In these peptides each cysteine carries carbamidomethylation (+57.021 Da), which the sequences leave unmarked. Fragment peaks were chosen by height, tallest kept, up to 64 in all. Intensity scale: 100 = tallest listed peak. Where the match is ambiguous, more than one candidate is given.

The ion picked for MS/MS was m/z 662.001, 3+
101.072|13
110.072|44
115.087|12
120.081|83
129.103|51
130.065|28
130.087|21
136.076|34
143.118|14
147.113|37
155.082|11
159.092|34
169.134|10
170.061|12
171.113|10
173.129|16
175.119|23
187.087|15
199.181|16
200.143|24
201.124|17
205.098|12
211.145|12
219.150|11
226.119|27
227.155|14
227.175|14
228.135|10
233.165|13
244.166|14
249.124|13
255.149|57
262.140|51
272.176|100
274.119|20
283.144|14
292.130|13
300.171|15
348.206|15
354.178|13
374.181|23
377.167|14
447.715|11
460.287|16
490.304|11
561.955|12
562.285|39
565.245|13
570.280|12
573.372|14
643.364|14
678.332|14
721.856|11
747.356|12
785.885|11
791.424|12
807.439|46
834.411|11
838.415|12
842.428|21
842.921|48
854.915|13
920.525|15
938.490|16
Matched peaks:
  147.11 y1 +K
  262.14 y2 +D
  377.17 y3 +N(+0.98)
  565.25 y5 +ST
  678.33 y6 +L
  791.42 y7 +L
  938.49 y8 +F
  842.92 y15^2
  562.29 y15^3
  300.17 b2 +WL
  838.42 b7
  129.10 y1-H2O
  130.09 y1-NH3
  274.12 y5-H2O^2
  721.86 y13-NH3^2
  785.89 y14-NH3^2
  834.41 y15-NH3^2
  272.18 a2
  173.13 LS-CO internal
  199.18 LL-CO internal
  201.12 LS internal
  211.15 LP internal
  226.12 PQ internal
  227.18 LL internal
  354.18 PQQ internal
  101.07 immonium Q
  110.07 immonium H
  120.08 immonium F
  159.09 immonium W
Candidates: {"WLPQQNAAHFLLSTN(+0.98)DK": 0.99}
Elemental formula: C90H134N24O27
Calculated mass: 1982.9850 Da
Bond coverage: 9 of 16
Source protein: Serine/threonine-protein phosphatase 2A 55 kDa regulatory subunit B delta isoform (PPP2R2D, Q66LE6)
Protein positions: 107-123
Residues whose order the peaks leave open: W1-L2, P3-A7, A8-H9, S13-T14

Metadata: The specimen is from Homo sapiens. Sample details: material: bladder tissue; method: LC-MS/MS, Q Exactive HF. Peptides were produced with trypsin as the protease. MS2 fragmentation method: HCD.